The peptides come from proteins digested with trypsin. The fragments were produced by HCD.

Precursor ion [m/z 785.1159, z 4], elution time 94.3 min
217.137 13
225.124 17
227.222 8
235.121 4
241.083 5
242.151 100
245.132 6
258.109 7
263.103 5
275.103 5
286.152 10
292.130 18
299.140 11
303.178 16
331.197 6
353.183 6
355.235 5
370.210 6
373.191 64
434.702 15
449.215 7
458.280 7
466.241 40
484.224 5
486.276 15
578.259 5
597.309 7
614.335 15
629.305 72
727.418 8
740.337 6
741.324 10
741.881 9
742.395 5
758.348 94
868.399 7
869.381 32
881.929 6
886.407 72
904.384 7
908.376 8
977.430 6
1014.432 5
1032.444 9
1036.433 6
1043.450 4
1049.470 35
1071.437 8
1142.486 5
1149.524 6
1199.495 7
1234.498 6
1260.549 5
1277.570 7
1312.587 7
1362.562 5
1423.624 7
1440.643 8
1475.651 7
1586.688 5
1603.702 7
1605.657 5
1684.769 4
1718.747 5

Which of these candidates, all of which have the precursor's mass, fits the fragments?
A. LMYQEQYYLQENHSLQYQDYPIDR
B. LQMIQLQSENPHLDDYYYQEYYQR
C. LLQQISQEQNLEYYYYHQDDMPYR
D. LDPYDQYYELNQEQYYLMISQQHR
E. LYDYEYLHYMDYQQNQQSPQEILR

It's B: LQMIQLQSENPHLDDYYYQEYYQR. b and y ions matched: 2 for A, 14 for B, 1 for C, 0 for D and 1 for E.

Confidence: 0.99
Annotation: y2 at 303.18 | y3 at 466.24 | y4 at 629.31 | y5 at 758.35 | y6 at 886.41 | y7 at 1049.47 | y11 at 1605.66 | y12 at 1718.75 | b2 at 242.15 | b3 at 373.19 | b4 at 486.28 | b5 at 614.34 | b6 at 727.42 | b15++ at 881.93 | y2-NH3 at 286.15 | y3-NH3 at 449.22 | y5-H2O at 740.34 | y5-NH3 at 741.32 | y6-H2O at 868.40 | y6-NH3 at 869.38 | y6-H2O++ at 434.70 | y7-NH3 at 1032.44 | b2-NH3 at 225.12 | b5-NH3 at 597.31 | a4 at 458.28 | int. MI-CO at 217.14 | int. PH at 235.12 | int. MI at 245.13 | int. QE at 258.11 | int. YQ at 292.13 | int. IQL at 355.24 | int. QLQ at 370.21 | int. PHLDD at 578.26